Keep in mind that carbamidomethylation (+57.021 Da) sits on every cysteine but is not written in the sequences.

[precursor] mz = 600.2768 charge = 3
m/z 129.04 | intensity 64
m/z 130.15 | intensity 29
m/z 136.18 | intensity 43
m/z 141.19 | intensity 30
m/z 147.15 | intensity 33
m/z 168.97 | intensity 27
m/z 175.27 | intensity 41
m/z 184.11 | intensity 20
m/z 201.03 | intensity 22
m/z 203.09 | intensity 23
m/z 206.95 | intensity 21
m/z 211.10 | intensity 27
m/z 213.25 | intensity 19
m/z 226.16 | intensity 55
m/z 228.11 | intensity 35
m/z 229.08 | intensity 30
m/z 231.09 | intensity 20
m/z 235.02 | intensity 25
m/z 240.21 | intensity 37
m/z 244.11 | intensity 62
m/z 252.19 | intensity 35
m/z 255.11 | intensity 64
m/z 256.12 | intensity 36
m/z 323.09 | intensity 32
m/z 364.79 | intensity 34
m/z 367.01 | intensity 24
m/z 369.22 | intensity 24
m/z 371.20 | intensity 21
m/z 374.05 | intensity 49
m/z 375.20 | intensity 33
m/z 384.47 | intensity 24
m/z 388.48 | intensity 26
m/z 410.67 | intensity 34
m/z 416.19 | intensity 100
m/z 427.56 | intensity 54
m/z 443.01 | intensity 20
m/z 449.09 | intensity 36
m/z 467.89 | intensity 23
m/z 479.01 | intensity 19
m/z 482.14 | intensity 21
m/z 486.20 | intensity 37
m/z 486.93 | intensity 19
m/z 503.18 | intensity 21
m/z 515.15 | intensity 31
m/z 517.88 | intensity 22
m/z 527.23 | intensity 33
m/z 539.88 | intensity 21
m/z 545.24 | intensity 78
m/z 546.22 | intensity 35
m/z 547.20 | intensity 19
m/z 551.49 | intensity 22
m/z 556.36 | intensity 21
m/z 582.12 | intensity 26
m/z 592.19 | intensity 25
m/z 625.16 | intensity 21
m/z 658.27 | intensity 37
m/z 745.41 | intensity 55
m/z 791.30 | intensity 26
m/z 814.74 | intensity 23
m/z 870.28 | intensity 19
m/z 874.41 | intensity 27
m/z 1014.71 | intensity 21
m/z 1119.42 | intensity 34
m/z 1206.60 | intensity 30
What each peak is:
mz,ion
175.27,y1
416.19,y4
545.24,y5
658.27,y6
745.41,y7
874.41,y8
1119.42,y11
1206.60,y12
168.97,b2
240.21,b3
384.47,b8 2+
427.56,b9 2+
551.49,y11-H2O 2+
141.19,a2
546.22,y5 13C
Likeliest peptide: APADTHSSSAESIEGSPR
Confidence: confident, 99%
Mods: none; Molecular formula: C72H115N23O31; Precursor mass error: -2.4 ppm; Organism: Rattus norvegicus; Residues the ladder does not order: A1-P2, D4-H6, G15-P17

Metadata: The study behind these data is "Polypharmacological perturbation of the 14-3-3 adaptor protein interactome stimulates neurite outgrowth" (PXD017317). The origin of the sample is Rattus norvegicus. Sample conditions: material: cortical neuron lysate; time: 7 days in vitro; extract: GST-14-3-3 epsilon pull-down. Protease for the digest: trypsin. For these measurements the instrument was Orbitrap Fusion. Low-resolution MS/MS; allow 0.5 m/z on fragment masses.